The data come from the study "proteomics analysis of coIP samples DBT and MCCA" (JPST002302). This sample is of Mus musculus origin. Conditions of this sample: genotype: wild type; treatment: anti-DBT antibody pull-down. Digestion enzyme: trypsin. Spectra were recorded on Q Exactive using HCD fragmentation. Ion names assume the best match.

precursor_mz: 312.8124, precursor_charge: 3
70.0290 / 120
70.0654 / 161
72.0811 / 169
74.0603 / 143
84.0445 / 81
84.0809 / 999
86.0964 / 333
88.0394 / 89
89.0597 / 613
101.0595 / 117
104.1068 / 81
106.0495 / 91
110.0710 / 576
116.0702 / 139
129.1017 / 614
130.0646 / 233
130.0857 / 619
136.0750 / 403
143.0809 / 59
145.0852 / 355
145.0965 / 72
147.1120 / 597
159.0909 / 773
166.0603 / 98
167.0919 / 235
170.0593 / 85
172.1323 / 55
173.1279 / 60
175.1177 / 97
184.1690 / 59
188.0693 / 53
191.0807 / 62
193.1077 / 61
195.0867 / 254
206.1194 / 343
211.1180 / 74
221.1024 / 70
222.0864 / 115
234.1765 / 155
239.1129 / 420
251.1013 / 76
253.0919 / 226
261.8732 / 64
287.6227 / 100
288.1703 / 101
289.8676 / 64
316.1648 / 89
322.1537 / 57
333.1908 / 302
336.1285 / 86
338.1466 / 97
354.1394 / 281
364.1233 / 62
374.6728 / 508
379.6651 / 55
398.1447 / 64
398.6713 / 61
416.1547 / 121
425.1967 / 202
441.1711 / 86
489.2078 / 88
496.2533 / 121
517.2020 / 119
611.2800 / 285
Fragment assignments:
y1+ +K 147.1120
y1++ 74.0603
y2+ +W 333.1908
y3+ +Y 496.2533
y4+ +D 611.2800
y5++ +H 374.6728
y6++ +T 425.1967
b4+ 441.1711
y1-H2O+ 129.1017
y1-NH3+ 130.0857
y2-NH3+ 316.1648
internal THD-H2O 336.1285
internal THD 354.1394
internal HDY 416.1547
internal THDY 517.2020
Imm-K-NH3 84.0809
Imm-D 88.0394
Imm-H 110.0710
Imm-Y 136.0750
Imm-W 159.0909
Call: STHDYWK - high
Modifications: none
Formula: C43H57N11O13
Bond coverage: 6 of 6
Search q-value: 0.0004
Protein: Inorganic pyrophosphatase (Ppa1, Q9D819)
Residues: 222-228
Observed mass: 935.415 Da